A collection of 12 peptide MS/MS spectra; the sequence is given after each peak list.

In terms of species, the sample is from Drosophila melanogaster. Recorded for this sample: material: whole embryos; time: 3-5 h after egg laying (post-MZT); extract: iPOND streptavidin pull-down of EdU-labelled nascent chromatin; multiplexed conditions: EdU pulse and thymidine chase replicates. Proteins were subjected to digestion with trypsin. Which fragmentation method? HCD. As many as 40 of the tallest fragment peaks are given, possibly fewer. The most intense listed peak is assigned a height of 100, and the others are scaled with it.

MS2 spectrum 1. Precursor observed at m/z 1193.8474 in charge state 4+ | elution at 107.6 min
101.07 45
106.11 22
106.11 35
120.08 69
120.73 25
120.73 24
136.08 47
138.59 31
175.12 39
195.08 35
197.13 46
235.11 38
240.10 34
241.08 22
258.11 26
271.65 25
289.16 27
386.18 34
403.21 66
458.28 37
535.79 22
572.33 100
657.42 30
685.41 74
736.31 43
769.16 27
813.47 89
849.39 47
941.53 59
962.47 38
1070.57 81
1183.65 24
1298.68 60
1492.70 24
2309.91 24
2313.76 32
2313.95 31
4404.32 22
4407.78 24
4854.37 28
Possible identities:
* [+229.1629]-LDNLQQEIDFLTALYQAELSQM[+15.9949]QTQISETNVILSMDNNR (confidence 0.90)
Modified residues: a TMT 6/10/11-plex tag on the N-terminus and oxidation on M22
Protein match: Keratin, type II cytoskeletal 1 (KRT1, P04264)
Location: 305-343
Species: Homo sapiens
Residues the ladder does not order: L1-D2, F10-I26, S27-V31, S34-D36
Fragment matches: 175.12 = y1 | 289.16 = y2 | 403.21 = y3 | 736.31 = y6 | 849.39 = y7 | 962.47 = y8 | 1492.70 = y13 | 458.28 = b2 | 572.33 = b3 | 685.41 = b4 | 813.47 = b5 | 941.53 = b6 | 1070.57 = b7 | 1183.65 = b8 | 1298.68 = b9 | 386.18 = y3-17 | 657.42 = a4 | 240.10 = internal-QE-18 | 258.11 = internal-QE | 101.07 = imm Q | 120.08 = imm F | 136.08 = imm Y

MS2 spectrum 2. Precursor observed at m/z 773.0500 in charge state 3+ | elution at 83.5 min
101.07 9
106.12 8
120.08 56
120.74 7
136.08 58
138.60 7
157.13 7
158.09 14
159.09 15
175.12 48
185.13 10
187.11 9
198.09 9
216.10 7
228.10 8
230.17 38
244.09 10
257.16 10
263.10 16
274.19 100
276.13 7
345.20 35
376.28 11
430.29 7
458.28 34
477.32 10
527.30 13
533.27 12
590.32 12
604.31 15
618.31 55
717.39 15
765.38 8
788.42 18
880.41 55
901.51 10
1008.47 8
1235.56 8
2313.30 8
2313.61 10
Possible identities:
* [+229.1629]-DLC[+57.0215]FDQSGTYLAIAGSDVR (confidence 0.99)
Modified residues: a TMT 6/10/11-plex tag on the N-terminus and carbamidomethylation on C3
Protein match: Pre-mRNA-processing factor 19 (Prp19, Q7KLW9)
Location: 440-458
Species: Drosophila melanogaster
Residues the ladder does not order: S7-Y10, G15-D17
Fragment matches: 175.12 = y1 | 274.19 = y2 | 533.27 = y5 | 604.31 = y6 | 717.39 = y7 | 788.42 = y8 | 901.51 = y9 | 345.20 = b1 | 458.28 = b2 | 618.31 = b3 | 765.38 = b4 | 880.41 = b5 | 1008.47 = b6 | 158.09 = y1-17 | 257.16 = y2-17 | 1235.56 = b9-18 | 430.29 = a2 | 590.32 = a3 | 157.13 = internal-LA-28 | 185.13 = internal-LA | 198.09 = internal-QS-18 | 216.10 = internal-QS | 244.09 = internal-DQ | 263.10 = internal-FD | 101.07 = imm Q | 120.08 = imm F | 136.08 = imm Y | 230.17 = tag ion

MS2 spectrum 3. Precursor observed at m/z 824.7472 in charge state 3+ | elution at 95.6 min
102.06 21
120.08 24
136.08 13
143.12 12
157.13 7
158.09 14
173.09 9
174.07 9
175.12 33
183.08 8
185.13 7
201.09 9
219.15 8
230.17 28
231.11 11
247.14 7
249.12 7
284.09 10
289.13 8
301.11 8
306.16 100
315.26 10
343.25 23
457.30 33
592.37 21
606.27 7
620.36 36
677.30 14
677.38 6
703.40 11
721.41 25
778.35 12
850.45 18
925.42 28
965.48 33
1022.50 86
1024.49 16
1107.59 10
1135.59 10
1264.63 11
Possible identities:
* [+229.1629]-LNYTEDGLEAIVFTAQGDMR (confidence 0.99)
Modified residues: a TMT 6/10/11-plex tag on the N-terminus
Protein match: Replication factor C subunit 2 (RfC4, P53034)
Location: 191-210
Species: Drosophila melanogaster
Residues the ladder does not order: A10-I11, Q16-D18
Fragment matches: 175.12 = y1 | 306.16 = y2 | 606.27 = y5 | 677.30 = y6 | 778.35 = y7 | 925.42 = y8 | 1024.49 = y9 | 343.25 = b1 | 457.30 = b2 | 620.36 = b3 | 721.41 = b4 | 850.45 = b5 | 965.48 = b6 | 1022.50 = b7 | 1135.59 = b8 | 1264.63 = b9 | 158.09 = y1-17 | 289.13 = y2-17 | 703.40 = b4-18 | 315.26 = a1 | 592.37 = a3 | 1107.59 = a8 | 157.13 = internal-AI-28 | 173.09 = internal-TA | 183.08 = internal-EA-18 | 185.13 = internal-AI | 201.09 = internal-EA | 219.15 = internal-VF-28 | 231.11 = internal-FT-18 | 247.14 = internal-VF | 249.12 = internal-FT | 301.11 = internal-QGD | 102.06 = imm E | 120.08 = imm F | 136.08 = imm Y | 230.17 = tag ion

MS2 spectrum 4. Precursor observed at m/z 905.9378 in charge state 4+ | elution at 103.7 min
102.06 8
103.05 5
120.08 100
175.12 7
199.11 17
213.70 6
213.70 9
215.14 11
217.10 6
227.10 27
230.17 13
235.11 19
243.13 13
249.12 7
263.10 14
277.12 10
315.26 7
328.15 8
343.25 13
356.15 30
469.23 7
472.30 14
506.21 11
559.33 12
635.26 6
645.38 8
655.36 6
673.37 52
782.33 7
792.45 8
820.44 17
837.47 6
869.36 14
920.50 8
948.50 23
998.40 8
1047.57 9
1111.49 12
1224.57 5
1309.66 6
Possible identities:
* [+229.1629]-IESNFQVFDFELTPEEIEIIESFEC[+57.0215]NGR (confidence 0.99)
Modified residues: a TMT 6/10/11-plex tag on the N-terminus and carbamidomethylation on C25
Protein match: Aldo-keto reductase 1B (Ar1, M9PF61)
Location: 303-330
Species: Drosophila melanogaster
Residues the ladder does not order: F8-D9, F10-E18, C25-G27
Fragment matches: 175.12 = y1 | 506.21 = y4 | 635.26 = y5 | 782.33 = y6 | 869.36 = y7 | 998.40 = y8 | 1111.49 = y9 | 1224.57 = y10 | 343.25 = b1 | 472.30 = b2 | 559.33 = b3 | 673.37 = b4 | 820.44 = b5 | 948.50 = b6 | 1047.57 = b7 | 1309.66 = b9 | 655.36 = b4-18 | 315.26 = a1 | 645.38 = a4 | 792.45 = a5 | 920.50 = a6 | 199.11 = internal-TP | 215.14 = internal-LT | 217.10 = internal-SF-18 | 227.10 = internal-PE | 235.11 = internal-SF | 243.13 = internal-EL | 249.12 = internal-FE-28 | 263.10 = internal-FD | 277.12 = internal-FE | 328.15 = internal-TPE | 356.15 = internal-PEE | 469.23 = internal-PEEI | 102.06 = imm E | 120.08 = imm F | 230.17 = tag ion

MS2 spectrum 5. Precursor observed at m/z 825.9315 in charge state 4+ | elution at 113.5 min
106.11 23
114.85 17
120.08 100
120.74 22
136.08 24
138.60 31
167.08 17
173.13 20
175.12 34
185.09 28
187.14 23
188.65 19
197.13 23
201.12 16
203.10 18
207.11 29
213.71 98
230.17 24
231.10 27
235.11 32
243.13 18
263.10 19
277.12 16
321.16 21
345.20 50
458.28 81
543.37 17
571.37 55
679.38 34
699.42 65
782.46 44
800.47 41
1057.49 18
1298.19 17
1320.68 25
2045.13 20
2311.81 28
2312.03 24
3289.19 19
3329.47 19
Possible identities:
* [+229.1629]-DILQTLTELDFESFVPSLTQDLEVYR (confidence 0.90)
Modified residues: a TMT 6/10/11-plex tag on the N-terminus
Protein match: DNA polymerase epsilon subunit 3 (Chrac-14, Q9V444)
Location: 68-93
Species: Drosophila melanogaster
Residues the ladder does not order: L6-V15, P16-D21, L22-Y25
Fragment matches: 175.12 = y1 | 679.38 = y5 | 1320.68 = y11 | 345.20 = b1 | 458.28 = b2 | 571.37 = b3 | 699.42 = b4 | 800.47 = b5 | 321.16 = y2-17 | 782.46 = b5-18 | 543.37 = a3 | 167.08 = internal-PS-18 | 173.13 = internal-SL-28 | 185.09 = internal-PS | 197.13 = internal-VP | 201.12 = internal-SL | 203.10 = internal-TE-28 | 207.11 = internal-SF-28 | 231.10 = internal-TE | 235.11 = internal-SF | 243.13 = internal-EL | 263.10 = internal-DF | 277.12 = internal-FE | 120.08 = imm F | 136.08 = imm Y | 230.17 = tag ion

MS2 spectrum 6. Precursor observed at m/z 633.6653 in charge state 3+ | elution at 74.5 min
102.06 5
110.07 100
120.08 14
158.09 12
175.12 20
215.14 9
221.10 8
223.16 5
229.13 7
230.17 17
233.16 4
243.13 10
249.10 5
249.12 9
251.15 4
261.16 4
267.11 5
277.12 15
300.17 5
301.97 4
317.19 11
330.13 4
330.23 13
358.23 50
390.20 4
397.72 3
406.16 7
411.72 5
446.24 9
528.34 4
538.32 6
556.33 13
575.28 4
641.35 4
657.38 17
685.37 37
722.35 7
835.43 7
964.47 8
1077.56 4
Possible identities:
* [+229.1629]-QPTEHLEIFEEAAR (confidence 0.99)
Modified residues: a TMT 6/10/11-plex tag on the N-terminus
Protein match: DNA replication licensing factor Mcm5 (Mcm5, Q9VGW6)
Location: 86-99
Species: Drosophila melanogaster
Residues the ladder does not order: P2-T3
Fragment matches: 175.12 = y1 | 317.19 = y3 | 446.24 = y4 | 575.28 = y5 | 722.35 = y6 | 835.43 = y7 | 964.47 = y8 | 1077.56 = y9 | 358.23 = b1 | 556.33 = b3 | 685.37 = b4 | 411.72 = b5(2+) | 158.09 = y1-17 | 229.13 = y2-17 | 300.17 = y3-17 | 538.32 = b3-18 | 330.23 = a1 | 528.34 = a3 | 657.38 = a4 | 215.14 = internal-LE-28 | 223.16 = internal-HL-28 | 233.16 = internal-IF-28 | 243.13 = internal-LE | 249.10 = internal-EH-18 | 249.12 = internal-FE-28 | 251.15 = internal-HL | 261.16 = internal-IF | 267.11 = internal-EH | 277.12 = internal-FE | 330.13 = internal-EEA | 390.20 = internal-EIF | 406.16 = internal-FEE | 102.06 = imm E | 110.07 = imm H | 120.08 = imm F | 230.17 = tag ion

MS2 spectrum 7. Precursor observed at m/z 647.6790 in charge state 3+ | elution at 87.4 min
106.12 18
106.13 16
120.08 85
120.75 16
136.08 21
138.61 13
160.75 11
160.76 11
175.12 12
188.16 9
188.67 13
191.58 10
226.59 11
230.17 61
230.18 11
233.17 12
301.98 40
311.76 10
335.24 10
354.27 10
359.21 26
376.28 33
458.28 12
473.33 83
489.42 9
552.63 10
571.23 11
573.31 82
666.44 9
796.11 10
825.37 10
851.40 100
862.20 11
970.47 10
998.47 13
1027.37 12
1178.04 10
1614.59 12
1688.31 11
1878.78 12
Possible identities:
* [+229.1629]-EVDYDFIEDLPK[+229.1629] (confidence 0.99)
Modified residues: a TMT 6/10/11-plex tag on the N-terminus and a TMT 6/10/11-plex tag on K12
Protein match: DNA repair protein Rad60 (Rad60, Q9VCP1)
Location: 36-47
Species: Drosophila melanogaster
Residues the ladder does not order: Y4-D5, I7-L10
Fragment matches: 376.28 = y1 | 473.33 = y2 | 359.21 = b1 | 458.28 = b2 | 573.31 = b3 | 851.40 = b5 | 998.47 = b6 | 970.47 = a6 | 120.08 = imm F | 136.08 = imm Y | 230.17 = tag ion

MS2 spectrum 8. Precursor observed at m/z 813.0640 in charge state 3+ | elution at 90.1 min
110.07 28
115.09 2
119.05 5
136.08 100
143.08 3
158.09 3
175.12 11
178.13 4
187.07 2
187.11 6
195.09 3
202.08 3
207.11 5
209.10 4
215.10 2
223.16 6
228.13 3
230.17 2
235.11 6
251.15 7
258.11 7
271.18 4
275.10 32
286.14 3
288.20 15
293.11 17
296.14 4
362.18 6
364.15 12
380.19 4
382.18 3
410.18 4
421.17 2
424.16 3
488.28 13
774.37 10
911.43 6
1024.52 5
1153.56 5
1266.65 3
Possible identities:
* [+42.0106]-SYAADVLNSAHLELHGGGDAELR (confidence 0.90)
Modified residues: acetylation on the N-terminus
Protein match: Inactive selenide, water dikinase-like protein (Sps1, O18373)
Location: 2-24
Species: Drosophila melanogaster
Residues the ladder does not order: S1-Y2, A4-H11, G16-D19, A20-E21
Fragment matches: 175.12 = y1 | 288.20 = y2 | 488.28 = y4 | 774.37 = y8 | 911.43 = y9 | 1024.52 = y10 | 1153.56 = y11 | 1266.65 = y12 | 293.11 = b2 | 364.15 = b3 | 158.09 = y1-17 | 271.18 = y2-17 | 275.10 = b2-18 | 115.09 = internal-AA-28 | 143.08 = internal-AA | 187.07 = internal-AD | 187.11 = internal-DV-28 | 195.09 = internal-HG | 202.08 = internal-NS | 207.11 = internal-YA-28 | 209.10 = internal-AH | 215.10 = internal-DV | 223.16 = internal-HL-28 | 228.13 = internal-LN | 235.11 = internal-YA | 251.15 = internal-HL | 258.11 = internal-AAD | 286.14 = internal-ADV | 296.14 = internal-SAH | 362.18 = internal-HLE-18 | 380.19 = internal-HLE | 410.18 = internal-NSAH | 421.17 = internal-YAAD | 110.07 = imm H | 136.08 = imm Y

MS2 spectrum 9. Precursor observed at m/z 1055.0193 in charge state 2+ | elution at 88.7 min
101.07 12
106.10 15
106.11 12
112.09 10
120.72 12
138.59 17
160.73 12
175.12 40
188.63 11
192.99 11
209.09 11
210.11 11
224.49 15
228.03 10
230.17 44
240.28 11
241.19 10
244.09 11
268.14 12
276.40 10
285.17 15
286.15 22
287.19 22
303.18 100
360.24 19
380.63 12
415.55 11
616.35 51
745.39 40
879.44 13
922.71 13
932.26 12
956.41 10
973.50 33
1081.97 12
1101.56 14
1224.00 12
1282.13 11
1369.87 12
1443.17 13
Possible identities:
* [+229.1629]-GTLDELDQEISNFDQR (confidence 0.99)
Modified residues: a TMT 6/10/11-plex tag on the N-terminus
Residues the ladder does not order: T2-D4, L6-D7, I10-D14
Fragment matches: 175.12 = y1 | 303.18 = y2 | 879.44 = y7 | 287.19 = b1 | 616.35 = b4 | 745.39 = b5 | 973.50 = b7 | 1101.56 = b8 | 285.17 = y2-18 | 286.15 = y2-17 | 360.24 = a2 | 244.09 = internal-DQ | 101.07 = imm Q | 112.09 = imm R-17 | 230.17 = tag ion

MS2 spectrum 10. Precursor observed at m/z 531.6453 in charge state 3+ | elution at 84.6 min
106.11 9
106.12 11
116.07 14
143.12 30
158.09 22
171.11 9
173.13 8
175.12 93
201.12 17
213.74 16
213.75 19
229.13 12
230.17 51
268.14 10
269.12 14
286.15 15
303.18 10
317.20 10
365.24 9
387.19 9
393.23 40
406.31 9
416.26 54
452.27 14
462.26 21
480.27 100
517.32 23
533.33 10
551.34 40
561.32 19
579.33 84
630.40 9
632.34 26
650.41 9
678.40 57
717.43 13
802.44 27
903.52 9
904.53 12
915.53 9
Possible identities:
* [+229.1629]-YSVVLGLTDIQR (confidence 0.99)
Modified residues: a TMT 6/10/11-plex tag on the N-terminus
Protein match: Poly [ADP-ribose] polymerase (Parp, P35875)
Location: 536-547
Species: Drosophila melanogaster
Residues the ladder does not order: G6-L7, T8-D9
Fragment matches: 175.12 = y1 | 303.18 = y2 | 416.26 = y3 | 632.34 = y5 | 802.44 = y7 | 915.53 = y8 | 393.23 = b1 | 480.27 = b2 | 579.33 = b3 | 678.40 = b4 | 158.09 = y1-17 | 286.15 = y2-17 | 462.26 = b2-18 | 561.32 = b3-18 | 365.24 = a1 | 452.27 = a2 | 551.34 = a3 | 650.41 = a4 | 143.12 = internal-LG-28 | 171.11 = internal-LG | 387.19 = internal-GLTD | 230.17 = tag ion

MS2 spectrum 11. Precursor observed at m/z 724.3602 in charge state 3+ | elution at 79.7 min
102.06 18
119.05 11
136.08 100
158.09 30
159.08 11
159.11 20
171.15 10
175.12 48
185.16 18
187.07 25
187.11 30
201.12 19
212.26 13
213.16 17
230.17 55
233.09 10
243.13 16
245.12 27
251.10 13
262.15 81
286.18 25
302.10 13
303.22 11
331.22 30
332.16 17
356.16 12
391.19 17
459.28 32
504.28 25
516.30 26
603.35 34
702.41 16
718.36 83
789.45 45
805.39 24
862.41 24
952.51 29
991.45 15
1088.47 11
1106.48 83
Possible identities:
* [+229.1629]-TQGSDSGEDLYSVVLESR (confidence 0.99)
Modified residues: a TMT 6/10/11-plex tag on the N-terminus
Residues the ladder does not order: S4-D5
Fragment matches: 175.12 = y1 | 262.15 = y2 | 391.19 = y3 | 504.28 = y4 | 603.35 = y5 | 702.41 = y6 | 789.45 = y7 | 952.51 = y8 | 331.22 = b1 | 459.28 = b2 | 516.30 = b3 | 718.36 = b5 | 805.39 = b6 | 862.41 = b7 | 991.45 = b8 | 1106.48 = b9 | 158.09 = y1-17 | 245.12 = y2-17 | 1088.47 = b9-18 | 303.22 = a1 | 159.08 = internal-GE-28 | 159.11 = internal-SV-28 | 185.16 = internal-VL-28 | 187.07 = internal-GE | 187.11 = internal-SV | 213.16 = internal-VL | 233.09 = internal-YS-18 | 243.13 = internal-LE | 251.10 = internal-YS | 286.18 = internal-SVV | 302.10 = internal-GED | 102.06 = imm E | 136.08 = imm Y | 230.17 = tag ion

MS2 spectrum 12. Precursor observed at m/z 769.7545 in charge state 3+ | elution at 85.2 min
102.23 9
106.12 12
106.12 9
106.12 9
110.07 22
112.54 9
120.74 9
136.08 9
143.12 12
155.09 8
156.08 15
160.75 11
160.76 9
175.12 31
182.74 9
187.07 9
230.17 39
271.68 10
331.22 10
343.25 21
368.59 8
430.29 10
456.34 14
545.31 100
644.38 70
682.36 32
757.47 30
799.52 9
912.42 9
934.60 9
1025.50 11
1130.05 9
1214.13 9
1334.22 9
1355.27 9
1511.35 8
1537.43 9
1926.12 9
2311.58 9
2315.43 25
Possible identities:
* [+229.1629]-TVDVLINGAGILDDHQIER (confidence 0.98)
Modified residues: a TMT 6/10/11-plex tag on the N-terminus
Residues the ladder does not order: I6-I11, H15-E18
Fragment matches: 175.12 = y1 | 682.36 = y5 | 912.42 = y7 | 1025.50 = y8 | 331.22 = b1 | 430.29 = b2 | 545.31 = b3 | 644.38 = b4 | 757.47 = b5 | 110.07 = imm H | 230.17 = tag ion